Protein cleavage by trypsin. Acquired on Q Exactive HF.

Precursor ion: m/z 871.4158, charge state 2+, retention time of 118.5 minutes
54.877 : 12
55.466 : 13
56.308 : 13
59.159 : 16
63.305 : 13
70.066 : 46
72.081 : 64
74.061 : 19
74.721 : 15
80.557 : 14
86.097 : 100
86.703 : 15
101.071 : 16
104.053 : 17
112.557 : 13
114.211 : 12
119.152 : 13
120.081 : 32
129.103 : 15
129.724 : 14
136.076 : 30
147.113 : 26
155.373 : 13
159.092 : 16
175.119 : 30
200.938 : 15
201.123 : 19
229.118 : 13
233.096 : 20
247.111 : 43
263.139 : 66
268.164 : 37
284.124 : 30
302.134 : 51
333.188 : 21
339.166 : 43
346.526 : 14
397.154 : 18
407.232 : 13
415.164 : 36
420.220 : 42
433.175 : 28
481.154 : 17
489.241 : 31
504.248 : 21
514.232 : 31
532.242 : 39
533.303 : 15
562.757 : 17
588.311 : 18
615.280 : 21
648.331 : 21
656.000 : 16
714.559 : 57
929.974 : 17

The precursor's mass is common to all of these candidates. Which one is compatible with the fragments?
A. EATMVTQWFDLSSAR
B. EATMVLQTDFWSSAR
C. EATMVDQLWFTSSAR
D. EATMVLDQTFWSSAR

A = EATMVTQWFDLSSAR. b and y ions matched in the spectrum: 8 for A, 6 for B, 6 for C and 6 for D.

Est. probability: 99%
Ions assigned:
immonium V	72.081
immonium T	74.061
immonium L/I	86.097
immonium Q	101.071
immonium M	104.053
immonium F	120.081
immonium W	159.092
y1+	175.119
int(VT)	201.123
int(DL)	229.118
int(TM)	233.096
b3-H2O+	284.124
b3+	302.134
y3+	333.188
b4-H2O+	415.164
y4+	420.220
b4+	433.175
a5+	504.248
b5-H2O+	514.232
b5+	532.242
y5+	533.303
b6-H2O+	615.280
y6+	648.331